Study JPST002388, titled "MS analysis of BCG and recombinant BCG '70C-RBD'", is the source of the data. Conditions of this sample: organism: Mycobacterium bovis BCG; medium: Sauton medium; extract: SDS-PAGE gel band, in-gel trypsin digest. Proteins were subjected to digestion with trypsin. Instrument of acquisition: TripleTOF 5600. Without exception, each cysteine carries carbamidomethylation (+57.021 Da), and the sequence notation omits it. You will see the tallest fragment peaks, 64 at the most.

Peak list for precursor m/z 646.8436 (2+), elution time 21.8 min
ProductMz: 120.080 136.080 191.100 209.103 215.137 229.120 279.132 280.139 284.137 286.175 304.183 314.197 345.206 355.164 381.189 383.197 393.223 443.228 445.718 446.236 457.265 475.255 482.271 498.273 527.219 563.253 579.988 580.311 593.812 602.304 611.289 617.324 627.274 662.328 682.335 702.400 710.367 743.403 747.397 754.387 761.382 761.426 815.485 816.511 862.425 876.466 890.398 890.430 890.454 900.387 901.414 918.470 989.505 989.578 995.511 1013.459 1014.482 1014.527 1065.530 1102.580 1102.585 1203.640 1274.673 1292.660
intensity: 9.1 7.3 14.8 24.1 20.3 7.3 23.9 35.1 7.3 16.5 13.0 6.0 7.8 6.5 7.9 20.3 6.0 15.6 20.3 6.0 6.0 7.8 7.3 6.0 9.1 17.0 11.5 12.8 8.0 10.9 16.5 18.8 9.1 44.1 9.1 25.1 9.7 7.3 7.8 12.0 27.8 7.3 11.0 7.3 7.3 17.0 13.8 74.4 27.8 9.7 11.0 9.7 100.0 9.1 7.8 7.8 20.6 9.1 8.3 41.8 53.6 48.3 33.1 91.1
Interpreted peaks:
989.505 b10
1292.660 parent
890.430 b9
1102.585 b11
1203.640 b12
662.328 b7
280.139 b3
761.382 b8
209.103 b2
215.137 int. LT
445.718 b9++
563.253 b6
286.175 y3-H2O
191.100 y2
304.183 y3
602.304 b12++
381.189 b8++
995.511 y10-H2O
229.120 int. VE
862.425 a9
743.403 b8-H2O
355.164 int. APAD
Rank 1: AHAPADVVEVLTA (99%)
Mods: none; Theoretical neutral mass: 1291.6772 Da; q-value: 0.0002; Residues whose order the peaks leave open: A1-H2, P4-D6